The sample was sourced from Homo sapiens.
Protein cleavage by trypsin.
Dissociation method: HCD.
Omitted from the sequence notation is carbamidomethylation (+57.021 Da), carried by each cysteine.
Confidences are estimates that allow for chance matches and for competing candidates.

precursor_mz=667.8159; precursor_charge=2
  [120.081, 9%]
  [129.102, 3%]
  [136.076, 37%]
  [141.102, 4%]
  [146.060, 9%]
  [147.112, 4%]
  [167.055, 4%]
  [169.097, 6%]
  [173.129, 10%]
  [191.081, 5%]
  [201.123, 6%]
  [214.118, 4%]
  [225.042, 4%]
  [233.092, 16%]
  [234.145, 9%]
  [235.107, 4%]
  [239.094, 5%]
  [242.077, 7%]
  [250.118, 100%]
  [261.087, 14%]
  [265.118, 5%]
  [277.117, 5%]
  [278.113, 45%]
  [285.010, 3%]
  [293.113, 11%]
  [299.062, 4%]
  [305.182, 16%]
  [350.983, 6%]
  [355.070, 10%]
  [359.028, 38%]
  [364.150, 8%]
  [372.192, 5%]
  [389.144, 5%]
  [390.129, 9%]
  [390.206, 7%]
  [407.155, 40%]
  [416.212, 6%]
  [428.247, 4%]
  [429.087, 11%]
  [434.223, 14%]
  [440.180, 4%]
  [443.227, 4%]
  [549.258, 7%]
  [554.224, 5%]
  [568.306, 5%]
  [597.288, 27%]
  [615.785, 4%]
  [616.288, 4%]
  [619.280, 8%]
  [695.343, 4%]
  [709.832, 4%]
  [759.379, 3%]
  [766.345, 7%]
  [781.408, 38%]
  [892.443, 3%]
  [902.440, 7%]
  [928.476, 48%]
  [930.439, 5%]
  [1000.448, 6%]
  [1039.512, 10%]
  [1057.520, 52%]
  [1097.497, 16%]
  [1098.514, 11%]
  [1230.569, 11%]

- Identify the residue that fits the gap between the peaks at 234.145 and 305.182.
  Measured gap 71.037 versus residue mass 71.037: a match to alanine (A).

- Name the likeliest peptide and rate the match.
  NYEFLAYEASK
Certainty: 99%

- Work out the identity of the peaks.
  147.112: y1, 234.145: y2, 305.182: y3, 434.223: y4, 597.288: y5, 781.408: y7, 928.476: y8, 1057.520: y9, 278.113: b2, 407.155: b3, 554.224: b4, 129.102: y1-H2O, 416.212: y4-H2O, 1039.512: y9-H2O, 261.087: b2-NH3, 389.144: b3-H2O, 390.129: b3-NH3, 250.118: a2, 235.107: int(AY), 265.118: int(YE-CO), 277.117: int(EF), 293.113: int(YE), 364.150: int(AYE), 440.180: int(YEF), 120.081: imm. F, 136.076: imm. Y

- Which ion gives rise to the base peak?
  m/z 250.118 represents a2, namely the first 2 residues (NY), charge 1+, minus CO.

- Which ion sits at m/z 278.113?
  m/z 278.113 is due to b2, that is, the first 2 residues (NY), charge 1+.

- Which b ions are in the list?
  b2, b3 and b4.